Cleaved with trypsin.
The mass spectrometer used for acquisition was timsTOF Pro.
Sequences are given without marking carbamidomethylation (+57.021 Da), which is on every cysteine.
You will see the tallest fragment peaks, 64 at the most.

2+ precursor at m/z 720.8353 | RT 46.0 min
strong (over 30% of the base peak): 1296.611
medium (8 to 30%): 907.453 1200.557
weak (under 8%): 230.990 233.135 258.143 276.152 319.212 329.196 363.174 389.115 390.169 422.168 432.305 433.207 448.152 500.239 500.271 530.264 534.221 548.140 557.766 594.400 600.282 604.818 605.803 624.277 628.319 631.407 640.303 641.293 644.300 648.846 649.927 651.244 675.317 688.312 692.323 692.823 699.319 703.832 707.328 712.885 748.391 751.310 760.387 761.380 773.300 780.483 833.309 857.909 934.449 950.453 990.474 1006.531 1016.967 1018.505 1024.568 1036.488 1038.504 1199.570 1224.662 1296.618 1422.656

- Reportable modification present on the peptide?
  No, nothing to report.

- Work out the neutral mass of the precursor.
  1439.656 Da [(m/z − 1.00728) × 2].

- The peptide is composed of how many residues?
  A total of 12 residues.

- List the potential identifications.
  GSPYEFNQELEK - 0.99

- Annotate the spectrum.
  {"258.143": "y2-H2O", "276.152": "y2", "390.169": "PYE internal", "500.239": "QELE internal", "500.271": "y4-H2O", "534.221": "b5", "600.282": "y9++", "628.319": "y5-H2O", "640.303": "y10-NH3++", "692.323": "y11++", "692.823": "y11++ isotope", "760.387": "y6", "907.453": "y7", "1036.488": "y8", "1199.570": "y9", "1296.611": "y10"}

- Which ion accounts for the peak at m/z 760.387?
  m/z 760.387 corresponds to y6, i.e. the last 6 residues (NQELEK), charge 1+.

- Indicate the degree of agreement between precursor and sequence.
  m/z calculated: 720.8357. Resulting error: -0.6 ppm.

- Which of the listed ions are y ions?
  y2, y6, y7, y8, y9, y10 and y11.